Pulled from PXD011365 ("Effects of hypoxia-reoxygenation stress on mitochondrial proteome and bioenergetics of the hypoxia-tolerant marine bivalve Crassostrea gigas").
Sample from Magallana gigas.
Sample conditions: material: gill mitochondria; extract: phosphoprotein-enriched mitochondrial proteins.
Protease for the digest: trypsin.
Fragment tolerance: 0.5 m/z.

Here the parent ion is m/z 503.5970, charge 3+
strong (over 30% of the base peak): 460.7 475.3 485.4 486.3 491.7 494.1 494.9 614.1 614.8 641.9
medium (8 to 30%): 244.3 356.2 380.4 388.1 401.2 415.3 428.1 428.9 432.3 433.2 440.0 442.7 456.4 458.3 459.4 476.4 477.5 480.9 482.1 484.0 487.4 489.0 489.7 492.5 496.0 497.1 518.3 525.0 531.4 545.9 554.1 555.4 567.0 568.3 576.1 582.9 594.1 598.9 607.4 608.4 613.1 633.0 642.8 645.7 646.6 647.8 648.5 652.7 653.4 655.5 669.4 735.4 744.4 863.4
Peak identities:
* 494.1 = y4
* 607.4 = y5 +L
* 735.4 = y6 +Q
* 863.4 = y7 +Q
* 432.3 = y7++
* 545.9 = y9++ +VQ
* 518.3 = b5
* 401.2 = b4-H2O
* 608.4 = y5 isotope
Peptide: FATVVQQQLMSEK
Chance of being right: 0.99
Monoisotopic mass: 1507.7705 Da; Error: -0.9 ppm; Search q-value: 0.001